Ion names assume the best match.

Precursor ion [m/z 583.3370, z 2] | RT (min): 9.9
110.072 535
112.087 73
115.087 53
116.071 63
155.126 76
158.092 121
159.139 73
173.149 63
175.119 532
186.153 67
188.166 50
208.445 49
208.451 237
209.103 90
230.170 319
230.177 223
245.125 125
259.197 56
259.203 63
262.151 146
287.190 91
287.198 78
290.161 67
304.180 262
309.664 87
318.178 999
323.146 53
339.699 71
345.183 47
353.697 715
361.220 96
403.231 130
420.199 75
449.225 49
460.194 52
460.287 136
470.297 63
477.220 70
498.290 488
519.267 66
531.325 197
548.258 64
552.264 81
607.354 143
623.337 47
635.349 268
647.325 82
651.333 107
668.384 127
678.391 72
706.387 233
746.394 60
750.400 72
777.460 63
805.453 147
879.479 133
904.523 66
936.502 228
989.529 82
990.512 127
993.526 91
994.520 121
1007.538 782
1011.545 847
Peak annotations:
175.119 y1
262.151 y2
361.220 y3
460.287 y4
531.325 y5
668.384 y6
879.479 y8
287.190 b1
498.290 b3
635.349 b4
318.178 b4++
706.387 b5
353.697 b5++
805.453 b6
403.231 b6++
904.523 b7
158.092 y1-NH3
245.125 y2-NH3
309.664 b4-NH3++
345.183 b5-NH3++
259.197 a1
470.297 a3
607.354 a4
678.391 a5
777.460 a6
209.103 int HA
323.146 int NHA
420.199 int PNHA
519.267 int PNHAV
110.072 immonium H
112.087 immonium R-NH3
230.170 tag ion
ID: [TMT6plex]-GPNHAVVSR, almost certain, 99%
Mods: a TMT 6/10/11-plex tag on the N-terminus
Explained intensity: 59%
Cleavages seen: 7 of 8
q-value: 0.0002
Source protein: Serotransferrin (TF, Q29443)
Residues: 608-616
Taxon: Bos taurus

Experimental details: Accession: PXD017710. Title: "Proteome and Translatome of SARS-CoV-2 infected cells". organism=Homo sapiens. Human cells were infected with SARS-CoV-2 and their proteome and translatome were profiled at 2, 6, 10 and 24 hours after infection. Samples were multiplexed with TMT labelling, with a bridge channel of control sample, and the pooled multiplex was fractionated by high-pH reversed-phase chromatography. Sample details: run type: fraction series; material: cells; fraction: 4. The proteins had been digested by trypsin. Measured on Q Exactive HF (HCD).